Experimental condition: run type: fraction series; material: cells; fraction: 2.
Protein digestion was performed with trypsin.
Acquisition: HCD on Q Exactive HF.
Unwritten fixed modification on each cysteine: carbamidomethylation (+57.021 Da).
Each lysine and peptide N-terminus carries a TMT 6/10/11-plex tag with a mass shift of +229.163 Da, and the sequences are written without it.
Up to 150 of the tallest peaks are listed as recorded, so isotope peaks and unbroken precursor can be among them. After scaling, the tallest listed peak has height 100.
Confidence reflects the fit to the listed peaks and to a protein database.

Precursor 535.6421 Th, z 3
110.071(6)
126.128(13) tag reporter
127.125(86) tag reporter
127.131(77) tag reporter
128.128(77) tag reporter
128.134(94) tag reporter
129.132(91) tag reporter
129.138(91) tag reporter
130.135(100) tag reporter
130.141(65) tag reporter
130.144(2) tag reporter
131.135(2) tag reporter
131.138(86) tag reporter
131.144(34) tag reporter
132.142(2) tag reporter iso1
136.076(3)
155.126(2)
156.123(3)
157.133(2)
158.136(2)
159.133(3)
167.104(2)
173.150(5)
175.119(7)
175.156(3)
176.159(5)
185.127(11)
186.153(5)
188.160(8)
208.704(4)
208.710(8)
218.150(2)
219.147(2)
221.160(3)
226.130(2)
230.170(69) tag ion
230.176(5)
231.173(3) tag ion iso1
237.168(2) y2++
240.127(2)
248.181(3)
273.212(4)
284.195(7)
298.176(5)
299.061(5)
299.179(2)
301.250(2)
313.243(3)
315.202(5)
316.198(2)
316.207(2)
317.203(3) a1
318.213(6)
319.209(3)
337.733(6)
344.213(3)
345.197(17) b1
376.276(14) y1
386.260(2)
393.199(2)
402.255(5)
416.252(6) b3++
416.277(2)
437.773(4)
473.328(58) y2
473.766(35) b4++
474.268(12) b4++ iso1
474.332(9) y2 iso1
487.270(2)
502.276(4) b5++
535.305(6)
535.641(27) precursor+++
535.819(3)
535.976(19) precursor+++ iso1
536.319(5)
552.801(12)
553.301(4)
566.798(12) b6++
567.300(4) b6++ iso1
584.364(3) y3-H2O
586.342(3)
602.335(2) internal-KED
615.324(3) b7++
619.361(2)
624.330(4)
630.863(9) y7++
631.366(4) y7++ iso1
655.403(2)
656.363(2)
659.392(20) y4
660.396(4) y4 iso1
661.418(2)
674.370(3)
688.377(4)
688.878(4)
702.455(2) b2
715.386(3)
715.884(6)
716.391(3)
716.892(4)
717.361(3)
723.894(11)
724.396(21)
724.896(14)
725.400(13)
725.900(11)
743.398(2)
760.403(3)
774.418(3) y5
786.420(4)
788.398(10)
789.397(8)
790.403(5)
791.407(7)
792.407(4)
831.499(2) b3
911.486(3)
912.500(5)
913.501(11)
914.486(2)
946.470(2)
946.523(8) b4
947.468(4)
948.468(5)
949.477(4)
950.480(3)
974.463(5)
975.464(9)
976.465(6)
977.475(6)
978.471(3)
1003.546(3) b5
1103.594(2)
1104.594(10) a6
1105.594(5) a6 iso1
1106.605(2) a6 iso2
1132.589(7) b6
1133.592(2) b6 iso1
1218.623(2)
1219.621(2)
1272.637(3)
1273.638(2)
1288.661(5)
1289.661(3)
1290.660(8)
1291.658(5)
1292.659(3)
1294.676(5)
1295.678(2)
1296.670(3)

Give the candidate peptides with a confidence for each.
DKEDGEPK
Posterior probability: 99%

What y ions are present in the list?
y1, y2, y4, y5 and y7.